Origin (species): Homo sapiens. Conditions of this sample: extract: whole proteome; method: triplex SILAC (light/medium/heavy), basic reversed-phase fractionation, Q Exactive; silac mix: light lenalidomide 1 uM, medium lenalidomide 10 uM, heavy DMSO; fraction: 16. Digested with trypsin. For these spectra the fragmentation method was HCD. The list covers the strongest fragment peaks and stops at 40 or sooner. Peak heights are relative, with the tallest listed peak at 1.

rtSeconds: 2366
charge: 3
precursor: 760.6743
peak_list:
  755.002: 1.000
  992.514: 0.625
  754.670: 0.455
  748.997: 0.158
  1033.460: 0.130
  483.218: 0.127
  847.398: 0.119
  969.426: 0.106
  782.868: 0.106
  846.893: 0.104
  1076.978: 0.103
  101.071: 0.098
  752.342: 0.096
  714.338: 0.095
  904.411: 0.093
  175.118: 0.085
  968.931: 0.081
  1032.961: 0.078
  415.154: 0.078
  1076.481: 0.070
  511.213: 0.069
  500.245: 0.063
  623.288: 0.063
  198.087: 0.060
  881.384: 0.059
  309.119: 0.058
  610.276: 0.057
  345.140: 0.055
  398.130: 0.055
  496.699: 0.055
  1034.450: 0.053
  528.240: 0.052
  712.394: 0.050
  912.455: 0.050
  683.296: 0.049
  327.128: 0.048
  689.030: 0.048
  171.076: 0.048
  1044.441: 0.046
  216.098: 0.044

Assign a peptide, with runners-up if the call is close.
QSQEDQHRINYEESMMVR (confidence 0.99)

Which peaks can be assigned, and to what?
- a1, 101.07
- y1, 175.12
- b2-H2O, 198.09
- b2, 216.10
- b3-NH3, 327.13
- int(SQE), 345.14
- b10-NH3++, 610.28
- y5, 623.29
- y11++, 714.34
- y6, 752.34
- p-H2O+++, 754.67
- p-NH3+++, 755.00
- y12++, 782.87
- y13++, 846.89
- y13++ M+1, 847.40
- y7, 881.38
- y14++, 904.41
- y15++, 968.93
- y15++ M+1, 969.43
- y16++, 1032.96
- y16++ M+1, 1033.46
- y8, 1044.44
- y17++, 1076.48
- y17++ M+1, 1076.98

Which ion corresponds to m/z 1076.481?
The signal at m/z 1076.481 is annotated y17++: the last 17 residues (SQEDQHRINYEESMMVR), charge 2+.

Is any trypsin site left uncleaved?
n = 1; after R8.

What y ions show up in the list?
y1, y5, y6, y7, y8, y11, y12, y13, y14, y15, y16 and y17.